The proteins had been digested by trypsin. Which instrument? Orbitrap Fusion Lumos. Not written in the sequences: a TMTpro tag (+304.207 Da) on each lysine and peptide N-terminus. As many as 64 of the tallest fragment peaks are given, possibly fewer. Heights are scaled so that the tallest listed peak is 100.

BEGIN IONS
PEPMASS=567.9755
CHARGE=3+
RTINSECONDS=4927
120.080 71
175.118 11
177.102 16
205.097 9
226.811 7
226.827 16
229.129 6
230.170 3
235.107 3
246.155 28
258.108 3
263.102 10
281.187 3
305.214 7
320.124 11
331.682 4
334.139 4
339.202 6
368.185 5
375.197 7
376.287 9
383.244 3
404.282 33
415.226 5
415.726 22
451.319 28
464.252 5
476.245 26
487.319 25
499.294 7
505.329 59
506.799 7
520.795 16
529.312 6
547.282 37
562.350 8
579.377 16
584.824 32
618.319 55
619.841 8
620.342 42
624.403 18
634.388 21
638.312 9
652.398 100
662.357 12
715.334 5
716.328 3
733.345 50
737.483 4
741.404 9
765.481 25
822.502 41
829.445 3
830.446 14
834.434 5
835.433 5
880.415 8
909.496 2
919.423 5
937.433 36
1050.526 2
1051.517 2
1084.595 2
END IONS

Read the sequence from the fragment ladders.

The precursor ion (m/z 567.9755, charge 3+) has a neutral mass of 1700.905 Da.

Start at 19.018 (water plus a proton) and follow the y series from the C-terminus:
y1 175.118: +156.100 = R
y2 246.155: +71.037 = A
y3 375.197: +129.042 = E
y4 476.245: +101.048 = T
y5 547.282: +71.037 = A
y6 618.319: +71.037 = A
y7 733.345: +115.026 = D
y8 880.415: +147.070 = F
y9 937.433: +57.018 = G
y10 1050.526: +113.093 = L/I
Step from the final y ion to the whole peptide (MH+): 651.39 = a gap of unknown composition

b series, N-terminal residue first, counted from a proton (1.007):
b1 404.282: +403.275 = V with the terminal +304.21
b2 505.329: +101.047 = T
b3 652.398: +147.069 = F
b4 765.481: +113.083 = L/I
b5 822.502: +57.021 = G
b7 1084.595: +262.093 = a gap that could be D + F, or M + M

Record: peptide VTFLGFDAATEAR, matched; mass 1700.906 Da, calculated. The mass differences alone cannot distinguish L from I.

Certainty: near certain
Peak identities: 175.118 [y(1)] | 246.155 [y(2)] | 375.197 [y(3)] | 476.245 [y(4)] | 547.282 [y(5)] | 618.319 [y(6)] | 733.345 [y(7)] | 880.415 [y(8)] | 937.433 [y(9)] | 1050.526 [y(10)] | 404.282 [b(1)] | 505.329 [b(2)] | 652.398 [b(3)] | 765.481 [b(4)] | 822.502 [b(5)] | 1084.595 [b(7)] | 229.129 [y(2)-NH3] | 715.334 [y(7)-H2O] | 919.423 [y(9)-H2O] | 487.319 [b(2)-H2O] | 634.388 [b(3)-H2O] | 376.287 [a(1)] | 624.403 [a(3)] | 737.483 [a(4)] | 177.102 [GF-CO internal] | 205.097 [GF internal] | 235.107 [FD-CO internal] | 258.108 [DAA internal] | 263.102 [FD internal] | 320.124 [GFD internal] | 334.139 [FDA internal] | 120.080 [immonium F] | 305.214 [tag ion]